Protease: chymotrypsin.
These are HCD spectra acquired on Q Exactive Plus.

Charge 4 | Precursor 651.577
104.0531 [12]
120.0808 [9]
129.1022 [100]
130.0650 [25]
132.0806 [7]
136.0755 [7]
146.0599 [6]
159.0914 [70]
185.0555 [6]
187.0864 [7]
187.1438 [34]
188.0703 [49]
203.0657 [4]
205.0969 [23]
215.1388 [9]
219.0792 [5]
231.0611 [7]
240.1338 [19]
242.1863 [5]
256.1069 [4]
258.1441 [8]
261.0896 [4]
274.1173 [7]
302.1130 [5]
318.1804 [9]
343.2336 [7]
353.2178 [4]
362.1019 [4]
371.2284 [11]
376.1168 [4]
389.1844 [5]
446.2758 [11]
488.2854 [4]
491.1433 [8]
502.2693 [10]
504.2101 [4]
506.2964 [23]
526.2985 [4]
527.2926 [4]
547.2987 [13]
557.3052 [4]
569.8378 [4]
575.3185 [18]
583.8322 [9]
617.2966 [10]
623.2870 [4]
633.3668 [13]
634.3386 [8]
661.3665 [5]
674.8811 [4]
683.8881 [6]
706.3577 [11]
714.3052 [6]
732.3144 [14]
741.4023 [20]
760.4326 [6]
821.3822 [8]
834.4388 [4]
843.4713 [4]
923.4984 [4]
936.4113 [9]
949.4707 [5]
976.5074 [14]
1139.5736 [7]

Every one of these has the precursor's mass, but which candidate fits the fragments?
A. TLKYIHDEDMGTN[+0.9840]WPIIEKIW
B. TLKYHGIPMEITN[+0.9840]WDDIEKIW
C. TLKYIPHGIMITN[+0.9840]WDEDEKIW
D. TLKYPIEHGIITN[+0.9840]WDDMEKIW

Final answer: D, TLKYPIEHGIITN[+0.9840]WDDMEKIW. Matched b and y ions by option: 7 for A, 7 for B, 8 for C and 15 for D.

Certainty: very strong
Interpreted peaks: 104.0531 is imm M, 136.0755 is imm Y, 159.0914 is imm W, 187.0864 is y1-H2O, 187.1438 is a2, 203.0657 is internal DD-CO, 205.0969 is y1, 215.1388 is b2, 231.0611 is internal DD, 240.1338 is internal EK-H2O, 242.1863 is internal LK, 258.1441 is internal EK, 261.0896 is internal ME, 274.1173 is internal N[+0.9840]W-CO, 302.1130 is internal N[+0.9840]W, 318.1804 is y2, 343.2336 is b3, 353.2178 is internal EKI-H2O, 362.1019 is internal DDM, 371.2284 is internal EKI, 376.1168 is internal DME, 389.1844 is internal MEK, 446.2758 is y3, 488.2854 is b4-H2O, 491.1433 is internal DDME, 502.2693 is internal MEKI, 504.2101 is internal DMEK, 506.2964 is b4, 557.3052 is y4-H2O, 575.3185 is y4, 633.3668 is b11^2+, 674.8811 is b12-H2O^2+, 683.8881 is b12^2+, 706.3577 is y5, 741.4023 is b13^2+, 821.3822 is y6, 834.4388 is b14^2+, 936.4113 is y7, 949.4707 is b16^2+